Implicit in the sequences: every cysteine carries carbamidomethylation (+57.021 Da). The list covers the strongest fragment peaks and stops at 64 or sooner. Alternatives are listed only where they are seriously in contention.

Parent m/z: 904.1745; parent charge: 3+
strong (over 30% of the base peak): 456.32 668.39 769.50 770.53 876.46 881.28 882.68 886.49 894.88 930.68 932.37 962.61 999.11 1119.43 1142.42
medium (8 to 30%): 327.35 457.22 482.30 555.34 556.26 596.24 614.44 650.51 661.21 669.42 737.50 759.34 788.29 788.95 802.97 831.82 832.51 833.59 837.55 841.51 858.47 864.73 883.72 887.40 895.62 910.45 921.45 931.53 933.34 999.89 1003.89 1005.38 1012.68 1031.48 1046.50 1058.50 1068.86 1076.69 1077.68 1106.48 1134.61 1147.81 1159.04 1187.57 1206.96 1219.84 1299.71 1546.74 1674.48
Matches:
* QAVEADVHVVGVSSLAAGHLTLVPALR picked at isotope +1 - probable
Mods: none
Chemical formula: C120H201N35O36
Bonds covered: 13 of 26
Protein: methylmalonyl-CoA mutase (H641_07687, U1GFN7)
Organism: Cutibacterium granulosum
Order not shown by the fragments: Q1-A5, V10-G11, V12-A16, G18-H19, P24-R27
Fragment annotation:
* 456.32 = y4
* 555.34 = y5
* 668.39 = y6
* 769.50 = y7
* 882.68 = y8
* 1076.69 = y10
* 1147.81 = y11
* 802.97 = y16(2+)
* 881.28 = y18(2+)
* 930.68 = y19(2+)
* 999.11 = y20(2+)
* 1106.48 = y22(2+)
* 614.44 = b6
* 650.51 = y6-H2O
* 482.30 = b5-NH3
* 596.24 = b6-H2O
* 832.51 = b8-H2O
* 1031.48 = b10-NH3
* 1187.57 = b12-NH3
* 737.50 = b15-H2O(2+)
* 1012.68 = b21-H2O(2+)
* 831.82 = y17(2+) or y25-H2O(3+)
* 457.22 = y4 13C
* 883.72 = y8 13C
* 1077.68 = y10 13C

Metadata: Biological source: Cutibacterium granulosum DSM 20700. Digestion protease: trypsin. Instrument: Orbitrap Fusion Lumos, CID. Fragment masses are of low resolution, good to about 0.5 m/z.